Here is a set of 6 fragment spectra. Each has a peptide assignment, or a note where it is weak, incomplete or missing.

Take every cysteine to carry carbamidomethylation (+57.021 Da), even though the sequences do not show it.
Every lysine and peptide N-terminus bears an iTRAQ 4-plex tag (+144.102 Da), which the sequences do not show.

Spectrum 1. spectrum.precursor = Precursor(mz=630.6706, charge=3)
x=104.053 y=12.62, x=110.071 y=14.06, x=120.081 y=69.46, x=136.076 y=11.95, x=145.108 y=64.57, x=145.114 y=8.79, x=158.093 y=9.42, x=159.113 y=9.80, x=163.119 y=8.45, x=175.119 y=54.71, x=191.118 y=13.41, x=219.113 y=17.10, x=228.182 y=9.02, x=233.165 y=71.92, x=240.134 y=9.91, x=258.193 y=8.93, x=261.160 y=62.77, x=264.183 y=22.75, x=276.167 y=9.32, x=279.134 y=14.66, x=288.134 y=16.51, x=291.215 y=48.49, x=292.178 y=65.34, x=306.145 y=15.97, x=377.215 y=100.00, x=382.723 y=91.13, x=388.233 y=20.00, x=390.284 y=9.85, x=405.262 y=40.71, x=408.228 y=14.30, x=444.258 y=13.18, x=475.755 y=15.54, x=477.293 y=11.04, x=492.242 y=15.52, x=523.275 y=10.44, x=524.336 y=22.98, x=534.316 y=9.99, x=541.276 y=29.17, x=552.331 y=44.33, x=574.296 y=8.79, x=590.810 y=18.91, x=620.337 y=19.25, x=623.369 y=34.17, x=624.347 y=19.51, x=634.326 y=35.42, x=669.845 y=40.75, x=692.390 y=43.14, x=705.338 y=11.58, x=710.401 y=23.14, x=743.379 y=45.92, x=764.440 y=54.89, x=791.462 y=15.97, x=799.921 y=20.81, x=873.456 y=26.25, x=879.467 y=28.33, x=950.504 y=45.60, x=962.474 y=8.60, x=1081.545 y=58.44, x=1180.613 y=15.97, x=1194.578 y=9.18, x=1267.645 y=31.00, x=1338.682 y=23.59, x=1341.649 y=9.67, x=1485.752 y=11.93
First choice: FLFASVMADKDTTR, near certain
PTMs: only the fixed ones | Monoisotopic mass: 1888.9961 Da | Species: Mus musculus | Observed mass: 1888.990 Da
Fragment annotation: {"104.053": "imm M", "120.081": "imm F", "145.108": "tag ion", "158.093": "y1-17", "175.119": "y1", "191.118": "int. FA-28", "219.113": "int. FA", "233.165": "int. LF-28", "261.160": "int. LF", "264.183": "a1", "276.167": "y2", "288.134": "int. FAS-18", "292.178": "b1", "306.145": "int. FAS", "377.215": "y3", "382.723": "y5^2+", "388.233": "int. DK", "405.262": "b2", "475.755": "y7^2+", "492.242": "y4", "524.336": "a3", "534.316": "b3-18", "541.276": "y8^2+", "552.331": "b3", "574.296": "int. ADKD", "590.810": "y9^2+", "623.369": "b4", "634.326": "y10^2+", "669.845": "y11^2+", "692.390": "b5-18", "710.401": "b5", "743.379": "y12^2+", "764.440": "y5", "791.462": "b6-18", "799.921": "y13^2+", "879.467": "y6", "950.504": "y7", "1081.545": "y8", "1180.613": "y9", "1267.645": "y10", "1338.682": "y11", "1485.752": "y12"}

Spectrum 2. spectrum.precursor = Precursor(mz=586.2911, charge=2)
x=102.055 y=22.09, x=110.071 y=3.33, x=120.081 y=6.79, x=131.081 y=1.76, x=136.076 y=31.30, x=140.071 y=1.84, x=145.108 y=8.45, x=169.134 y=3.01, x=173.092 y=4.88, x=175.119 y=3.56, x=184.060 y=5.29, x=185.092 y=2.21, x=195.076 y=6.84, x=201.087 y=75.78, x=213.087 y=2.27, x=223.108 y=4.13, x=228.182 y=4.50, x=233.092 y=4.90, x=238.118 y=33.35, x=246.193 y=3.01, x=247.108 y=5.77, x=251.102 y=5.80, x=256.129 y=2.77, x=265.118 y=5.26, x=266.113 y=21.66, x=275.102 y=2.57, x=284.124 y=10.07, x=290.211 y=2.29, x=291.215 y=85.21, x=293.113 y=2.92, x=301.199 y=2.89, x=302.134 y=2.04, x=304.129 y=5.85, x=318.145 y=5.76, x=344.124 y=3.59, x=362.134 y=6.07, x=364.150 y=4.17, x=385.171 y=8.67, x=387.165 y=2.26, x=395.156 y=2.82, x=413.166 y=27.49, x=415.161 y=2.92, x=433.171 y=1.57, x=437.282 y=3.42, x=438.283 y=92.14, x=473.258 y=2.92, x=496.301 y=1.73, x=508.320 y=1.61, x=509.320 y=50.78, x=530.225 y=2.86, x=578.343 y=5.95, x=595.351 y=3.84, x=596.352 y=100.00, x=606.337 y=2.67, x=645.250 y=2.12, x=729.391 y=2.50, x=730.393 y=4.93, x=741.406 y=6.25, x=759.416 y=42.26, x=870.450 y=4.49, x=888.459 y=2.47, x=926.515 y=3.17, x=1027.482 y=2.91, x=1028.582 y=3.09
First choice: GAAVDEYFR, toss-up
Observed mass: 1170.568 Da
Fragment annotation: {"102.055": "imm E", "120.081": "imm F", "136.076": "imm Y", "145.108": "tag ion", "175.119": "y1"}

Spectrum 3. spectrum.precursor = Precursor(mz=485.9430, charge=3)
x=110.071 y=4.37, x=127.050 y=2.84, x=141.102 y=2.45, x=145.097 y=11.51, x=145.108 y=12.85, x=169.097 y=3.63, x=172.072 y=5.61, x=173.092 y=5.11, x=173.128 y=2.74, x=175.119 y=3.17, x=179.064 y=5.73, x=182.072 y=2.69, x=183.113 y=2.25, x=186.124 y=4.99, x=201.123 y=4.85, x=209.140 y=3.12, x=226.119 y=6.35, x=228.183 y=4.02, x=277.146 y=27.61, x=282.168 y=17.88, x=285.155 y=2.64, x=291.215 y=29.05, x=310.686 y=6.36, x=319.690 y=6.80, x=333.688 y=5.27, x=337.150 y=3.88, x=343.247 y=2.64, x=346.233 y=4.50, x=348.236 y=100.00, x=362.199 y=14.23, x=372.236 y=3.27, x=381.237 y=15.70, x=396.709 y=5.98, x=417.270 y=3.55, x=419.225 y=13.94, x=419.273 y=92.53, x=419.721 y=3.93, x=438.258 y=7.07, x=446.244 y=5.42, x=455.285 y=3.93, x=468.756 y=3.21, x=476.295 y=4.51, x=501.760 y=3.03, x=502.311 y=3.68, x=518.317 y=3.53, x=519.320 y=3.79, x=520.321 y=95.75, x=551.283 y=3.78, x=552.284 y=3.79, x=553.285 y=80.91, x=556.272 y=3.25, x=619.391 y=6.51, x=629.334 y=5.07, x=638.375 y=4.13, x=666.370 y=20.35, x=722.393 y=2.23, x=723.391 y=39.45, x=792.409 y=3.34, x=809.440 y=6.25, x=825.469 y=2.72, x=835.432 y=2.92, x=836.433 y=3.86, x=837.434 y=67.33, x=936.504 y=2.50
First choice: HVGDLGNVTAGK, near certain
PTMs: only the fixed ones | Monoisotopic mass: 1454.8085 Da | Species: Mus musculus | Observed mass: 1454.807 Da
Fragment annotation: {"110.071": "imm H", "145.097": "int. TA-28", "145.108": "tag ion", "172.072": "int. GN", "173.092": "int. TA", "173.128": "int. VT-28", "183.113": "int. VT-18", "201.123": "int. VT", "277.146": "b4^2+", "282.168": "b1", "285.155": "int. LGN", "291.215": "y1", "333.688": "b5^2+", "348.236": "y2", "362.199": "b6^2+", "381.237": "b2", "419.225": "b7^2+", "419.273": "y3", "438.258": "b3", "468.756": "b8^2+", "502.311": "y4-18", "520.321": "y4", "553.285": "b4", "619.391": "y5", "638.375": "a5", "666.370": "b5", "723.391": "b6", "809.440": "a7", "837.434": "b7", "936.504": "b8"}

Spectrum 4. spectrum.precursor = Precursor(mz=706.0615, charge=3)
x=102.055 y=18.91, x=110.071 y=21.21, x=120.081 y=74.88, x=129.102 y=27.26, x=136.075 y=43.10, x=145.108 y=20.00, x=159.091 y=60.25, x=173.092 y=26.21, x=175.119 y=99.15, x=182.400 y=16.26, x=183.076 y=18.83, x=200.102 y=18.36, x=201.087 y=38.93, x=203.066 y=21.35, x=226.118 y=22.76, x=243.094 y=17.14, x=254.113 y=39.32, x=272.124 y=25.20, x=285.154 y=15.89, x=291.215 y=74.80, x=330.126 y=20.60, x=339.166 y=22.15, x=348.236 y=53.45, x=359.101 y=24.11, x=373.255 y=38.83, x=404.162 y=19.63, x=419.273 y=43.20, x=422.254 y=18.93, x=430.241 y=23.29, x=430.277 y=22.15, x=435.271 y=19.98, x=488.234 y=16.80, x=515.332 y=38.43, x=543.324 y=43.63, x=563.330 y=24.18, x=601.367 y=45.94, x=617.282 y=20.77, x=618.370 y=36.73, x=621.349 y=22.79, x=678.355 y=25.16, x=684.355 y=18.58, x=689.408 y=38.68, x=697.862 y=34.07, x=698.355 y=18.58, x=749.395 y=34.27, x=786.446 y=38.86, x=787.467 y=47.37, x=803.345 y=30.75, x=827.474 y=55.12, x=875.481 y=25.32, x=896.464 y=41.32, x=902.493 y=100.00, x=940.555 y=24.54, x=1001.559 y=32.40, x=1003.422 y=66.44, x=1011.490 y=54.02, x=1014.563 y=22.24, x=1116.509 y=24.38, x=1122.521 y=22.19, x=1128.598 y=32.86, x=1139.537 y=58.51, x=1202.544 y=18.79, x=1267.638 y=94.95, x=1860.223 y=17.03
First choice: ALTLQDLDNIWAAQAGK, near certain
PTMs: only the fixed ones | Monoisotopic mass: 2115.1568 Da | Species: Mus musculus | Observed mass: 2115.163 Da
Fragment annotation: {"145.108": "tag ion", "159.091": "imm W", "291.215": "y1", "348.236": "y2", "419.273": "y3", "430.277": "b3", "618.370": "y5", "689.408": "y6", "786.446": "b6", "875.481": "y7", "1014.563": "b8", "1128.598": "b9"}

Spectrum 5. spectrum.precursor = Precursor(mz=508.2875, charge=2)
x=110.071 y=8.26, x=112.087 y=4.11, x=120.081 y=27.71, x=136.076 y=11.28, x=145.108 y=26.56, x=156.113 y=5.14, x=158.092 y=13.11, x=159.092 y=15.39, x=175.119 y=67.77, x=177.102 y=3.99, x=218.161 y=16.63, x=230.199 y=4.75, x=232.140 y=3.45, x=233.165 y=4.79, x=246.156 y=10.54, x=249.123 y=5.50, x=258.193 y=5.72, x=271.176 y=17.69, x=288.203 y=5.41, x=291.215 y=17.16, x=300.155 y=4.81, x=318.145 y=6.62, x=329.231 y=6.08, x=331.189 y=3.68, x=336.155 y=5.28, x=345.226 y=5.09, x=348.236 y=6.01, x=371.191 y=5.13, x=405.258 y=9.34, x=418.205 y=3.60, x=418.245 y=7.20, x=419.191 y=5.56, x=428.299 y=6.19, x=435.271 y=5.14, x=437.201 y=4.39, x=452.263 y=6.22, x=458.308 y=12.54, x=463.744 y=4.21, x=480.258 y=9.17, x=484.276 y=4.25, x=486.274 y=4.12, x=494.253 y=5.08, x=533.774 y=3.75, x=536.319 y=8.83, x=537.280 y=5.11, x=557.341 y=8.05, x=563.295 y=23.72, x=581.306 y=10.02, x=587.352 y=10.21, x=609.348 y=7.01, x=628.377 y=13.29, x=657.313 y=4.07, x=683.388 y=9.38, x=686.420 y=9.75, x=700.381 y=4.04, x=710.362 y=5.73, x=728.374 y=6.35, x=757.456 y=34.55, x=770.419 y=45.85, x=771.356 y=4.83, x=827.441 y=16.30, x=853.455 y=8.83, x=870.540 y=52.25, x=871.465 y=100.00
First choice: TSFTFLR, near certain
PTMs: only the fixed ones | Monoisotopic mass: 1014.5620 Da | Species: Mus musculus | Observed mass: 1014.560 Da
Fragment annotation: {"112.087": "imm R-17", "120.081": "imm F", "145.108": "tag ion", "158.092": "y1-17", "175.119": "y1", "218.161": "a1", "246.156": "b1", "271.176": "y2-17", "288.203": "y2", "318.145": "int. SFT-18", "336.155": "int. SFT", "418.245": "y3-17", "435.271": "y3", "452.263": "a3", "480.258": "b3", "536.319": "y4", "563.295": "b4-18", "581.306": "b4", "683.388": "y5", "700.381": "a5", "710.362": "b5-18", "728.374": "b5", "770.419": "y6"}

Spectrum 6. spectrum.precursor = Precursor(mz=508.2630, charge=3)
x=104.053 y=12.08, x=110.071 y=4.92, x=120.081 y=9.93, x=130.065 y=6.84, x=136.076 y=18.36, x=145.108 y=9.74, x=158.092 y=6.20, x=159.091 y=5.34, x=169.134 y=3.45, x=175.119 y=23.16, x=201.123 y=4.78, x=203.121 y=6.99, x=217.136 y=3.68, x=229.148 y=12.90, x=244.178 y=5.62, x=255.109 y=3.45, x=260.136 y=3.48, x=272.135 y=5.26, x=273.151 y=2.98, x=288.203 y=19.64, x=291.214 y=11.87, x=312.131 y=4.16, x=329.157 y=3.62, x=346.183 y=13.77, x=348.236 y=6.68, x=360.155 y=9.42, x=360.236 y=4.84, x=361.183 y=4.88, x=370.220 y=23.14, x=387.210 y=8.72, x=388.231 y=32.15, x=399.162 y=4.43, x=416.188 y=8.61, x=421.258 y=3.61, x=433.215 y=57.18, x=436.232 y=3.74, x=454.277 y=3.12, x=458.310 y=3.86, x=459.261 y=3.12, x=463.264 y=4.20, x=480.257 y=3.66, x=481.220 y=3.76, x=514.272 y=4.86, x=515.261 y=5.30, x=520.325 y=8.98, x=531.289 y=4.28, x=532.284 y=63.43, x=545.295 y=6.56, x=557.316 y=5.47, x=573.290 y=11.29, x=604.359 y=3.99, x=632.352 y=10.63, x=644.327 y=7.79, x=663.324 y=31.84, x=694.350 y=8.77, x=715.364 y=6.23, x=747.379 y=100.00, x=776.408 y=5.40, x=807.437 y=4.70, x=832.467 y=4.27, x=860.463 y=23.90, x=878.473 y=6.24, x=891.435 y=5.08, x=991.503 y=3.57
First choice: VGSPFDLMVSGNR, near certain
PTMs: only the fixed ones | Monoisotopic mass: 1521.7731 Da | Species: Mus musculus | Observed mass: 1521.767 Da
Fragment annotation: {"104.053": "imm M", "120.081": "imm F", "145.108": "tag ion", "158.092": "y1-17", "175.119": "y1", "244.178": "b1", "272.135": "y2-17", "329.157": "y3-17", "346.183": "y3", "360.155": "int. PFD", "360.236": "a3", "370.220": "b3-18", "388.231": "b3", "416.188": "y4-17", "433.215": "y4", "514.272": "y5-18", "515.261": "y5-17", "532.284": "y5", "604.359": "a5", "632.352": "b5", "663.324": "y6", "747.379": "b6", "776.408": "y7", "832.467": "a7", "860.463": "b7", "891.435": "y8", "991.503": "b8"}

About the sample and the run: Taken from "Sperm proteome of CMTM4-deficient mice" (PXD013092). Taxon: Mus musculus. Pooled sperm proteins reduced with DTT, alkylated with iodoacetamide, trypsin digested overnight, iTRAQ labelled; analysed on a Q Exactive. The sample: material: sperm; itraq mix: Cmtm4 knockout and wild type. Digestion enzyme: trypsin. The peptides were measured on Q Exactive.